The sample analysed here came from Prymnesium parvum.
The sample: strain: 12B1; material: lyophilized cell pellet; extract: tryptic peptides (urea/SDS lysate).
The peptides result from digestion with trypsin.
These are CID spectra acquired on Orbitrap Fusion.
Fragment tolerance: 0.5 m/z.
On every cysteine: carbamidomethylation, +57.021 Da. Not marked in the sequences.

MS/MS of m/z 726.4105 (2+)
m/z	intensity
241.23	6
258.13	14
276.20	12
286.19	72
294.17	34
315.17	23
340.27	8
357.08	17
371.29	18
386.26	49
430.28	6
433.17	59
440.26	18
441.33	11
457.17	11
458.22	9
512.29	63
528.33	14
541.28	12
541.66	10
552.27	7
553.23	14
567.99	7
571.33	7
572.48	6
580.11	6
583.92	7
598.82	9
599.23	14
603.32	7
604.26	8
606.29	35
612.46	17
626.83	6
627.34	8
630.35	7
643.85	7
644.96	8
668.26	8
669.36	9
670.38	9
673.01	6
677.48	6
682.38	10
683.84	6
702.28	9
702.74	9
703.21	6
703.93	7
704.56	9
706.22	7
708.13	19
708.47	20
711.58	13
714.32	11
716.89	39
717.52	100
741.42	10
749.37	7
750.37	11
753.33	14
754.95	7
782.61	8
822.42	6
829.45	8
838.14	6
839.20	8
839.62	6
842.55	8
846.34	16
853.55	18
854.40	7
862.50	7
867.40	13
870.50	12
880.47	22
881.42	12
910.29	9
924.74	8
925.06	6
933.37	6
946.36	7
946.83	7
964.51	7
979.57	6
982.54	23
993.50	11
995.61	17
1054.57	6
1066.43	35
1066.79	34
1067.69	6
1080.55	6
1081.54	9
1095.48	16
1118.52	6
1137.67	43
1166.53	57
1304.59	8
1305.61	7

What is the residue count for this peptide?
The peptide has 17 residues.

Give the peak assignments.
315.17 -> y3 +PAK; 386.26 -> y4 +A; 457.17 -> y5 +A; 528.33 -> y6 +A; 670.38 -> y8 +AA; 741.42 -> y9 +A; 371.29 -> y9^2+; 870.50 -> y10 +E; 1054.57 -> y12 +AL; 598.82 -> y14^2+ +AA; 711.58 -> b8; 782.61 -> b9 +A; 853.55 -> b10 +A; 995.61 -> b12 +AA; 1066.79 -> b13 +A; 1137.67 -> b14 +A; 440.26 -> y5-NH3; 717.52 -> p-H2O^2+; 854.40 -> b10 isotope; 1067.69 -> b13 isotope

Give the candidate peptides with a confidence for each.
{"LAAAAALEAAAAAAPAK": 0.99}

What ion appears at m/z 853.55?
The peak at m/z 853.55 belongs to b10, i.e. the first 10 residues (LAAAAALEAA), charge 1+.

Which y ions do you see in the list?
y3, y4, y5, y6, y8, y9, y10, y12 and y14.

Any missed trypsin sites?
No site was missed.

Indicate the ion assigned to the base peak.
m/z 717.52 represents p-H2O^2+, namely the whole peptide after loss of water.